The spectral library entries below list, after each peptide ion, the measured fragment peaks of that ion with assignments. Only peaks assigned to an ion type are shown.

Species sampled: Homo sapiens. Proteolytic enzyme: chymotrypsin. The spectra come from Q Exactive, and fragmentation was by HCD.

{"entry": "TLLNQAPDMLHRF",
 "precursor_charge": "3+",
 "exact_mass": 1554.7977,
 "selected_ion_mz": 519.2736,
 "data": [[120.081,19,"imm. F"],[141.102,9,"internal-AP-CO"],[166.086,9,"y1"],[169.097,13,"internal-AP"],[172.108,3,"internal-QA-CO"],[187.144,100,"a2"],[197.129,4,"b2-H2O"],[200.103,3,"internal-QA"],[213.087,5,"internal-PD"],[215.139,34,"b2"],[228.134,9,"internal-LN"],[243.108,17,"internal-NQ"],[314.146,9,"internal-NQA"],[322.188,7,"y2"],[356.192,10,"internal-LNQ"],[427.228,6,"internal-LNQA"],[458.228,18,"y7²⁺"],[459.245,13,"y3"],[493.746,9,"y8²⁺"],[548.772,5,"y9-H2O²⁺"],[549.266,9,"y9-NH3²⁺"],[572.330,7,"y4"],[614.797,5,"y10²⁺"],[671.334,4,"y11²⁺"],[703.370,14,"y5"],[818.400,6,"y6"],[898.430,3,"y7-NH3"],[915.450,66,"y7"],[986.486,19,"y8"],[1114.542,4,"y9"]]}
Estimated confidence: 0.99

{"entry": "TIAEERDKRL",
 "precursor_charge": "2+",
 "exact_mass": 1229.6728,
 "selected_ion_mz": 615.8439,
 "data": [[187.144,15,"a2"],[215.139,5,"b2"],[285.203,3,"internal-KR"],[286.176,1,"b3"],[288.203,2,"y2"],[344.216,5,"y5²⁺"],[399.272,2,"y3-NH3"],[401.179,2,"internal-ERD"],[408.738,11,"y6²⁺"],[416.297,99,"y3"],[500.264,3,"y8-NH3²⁺"],[508.780,2,"y8²⁺"],[531.327,2,"y4"],[541.289,2,"b9-H2O²⁺"],[541.786,3,"b9-NH3²⁺"],[550.296,9,"b9²⁺"],[606.842,7,"prec-H2O²⁺"],[607.332,22,"prec-NH3²⁺"],[798.363,1,"b7-NH3"],[799.435,1,"y6-NH3"],[815.388,100,"b7"],[928.483,2,"y7-NH3"],[943.483,3,"b8"],[999.523,9,"y8-NH3"]]}
Estimated confidence: 0.99

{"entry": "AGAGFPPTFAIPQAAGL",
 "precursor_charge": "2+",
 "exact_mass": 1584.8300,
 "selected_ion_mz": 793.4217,
 "data": [[120.081,16,"imm. F"],[129.066,8,"b2"],[132.102,14,"y1"],[171.112,3,"y2-H2O"],[186.087,4,"internal-GAG"],[189.123,30,"y2"],[200.103,11,"b3"],[229.129,3,"a4"],[242.150,3,"y3-H2O"],[257.124,13,"b4"],[260.160,10,"y3"],[276.133,4,"internal-AGF"],[278.150,4,"internal-PPT-H2O"],[296.160,12,"internal-PPT"],[297.155,74,"internal-PQA"],[302.149,27,"internal-GFP"],[313.186,6,"y4-H2O"],[331.201,7,"y4"],[333.155,8,"internal-GAGF"],[339.203,3,"internal-IPQ"],[368.192,39,"internal-PQAA"],[376.197,54,"a5"],[399.200,4,"internal-GFPP"],[404.193,38,"b5"],[417.212,4,"internal-PTFA"],[425.215,13,"internal-PQAAG"],[443.228,16,"internal-FPPT"],[473.250,9,"a6"],[501.245,10,"b6"],[514.266,33,"internal-PPTFA"],[530.297,4,"internal-PTFAI"],[539.285,6,"y6-NH3"],[556.308,100,"y6"],[598.300,3,"b7"],[627.349,93,"internal-PPTFAI"],[669.394,9,"y7"],[699.343,8,"b8"],[818.419,3,"a9"],[828.403,3,"b9-H2O"],[846.410,11,"b9"],[889.457,3,"a10"],[899.443,7,"b10-H2O"],[917.449,24,"b10"],[1002.541,13,"a11"],[1012.525,14,"b11-H2O"],[1030.534,80,"b11"],[1164.641,3,"y12-H2O"],[1182.649,23,"y12"],[1255.645,5,"b13"],[1326.677,3,"b14"]]}
Estimated confidence: 0.99